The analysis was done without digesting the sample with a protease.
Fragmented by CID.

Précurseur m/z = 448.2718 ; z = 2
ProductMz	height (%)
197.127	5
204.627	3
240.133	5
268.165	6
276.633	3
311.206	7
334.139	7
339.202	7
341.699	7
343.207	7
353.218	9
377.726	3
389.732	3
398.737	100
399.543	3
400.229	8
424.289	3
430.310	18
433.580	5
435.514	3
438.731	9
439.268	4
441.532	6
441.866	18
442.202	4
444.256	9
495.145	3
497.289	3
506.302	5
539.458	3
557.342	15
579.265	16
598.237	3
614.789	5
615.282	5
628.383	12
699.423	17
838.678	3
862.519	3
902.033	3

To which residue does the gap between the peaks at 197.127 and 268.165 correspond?
The two peaks differ by 71.038; this matches alanine (A), residue mass 71.037.

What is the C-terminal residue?
A = alanine.

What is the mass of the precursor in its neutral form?
The neutral mass is 894.529 Da, from (m/z − 1.00728) × 2.

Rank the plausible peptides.
VPAALTPRA
Est. probability: 0.99

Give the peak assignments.
mz,ion
398.737,y8^2+
699.423,y7
557.342,y5
628.383,y6
353.218,internal-PAAL
444.256,y4
339.202,b4
343.207,y3
341.699,y7-NH3^2+
311.206,a4
268.165,b3
197.127,b2
240.133,internal-PAA
439.268,p-H2O^2+
389.732,y8-H2O^2+

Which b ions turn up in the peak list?
b2, b3 and b4.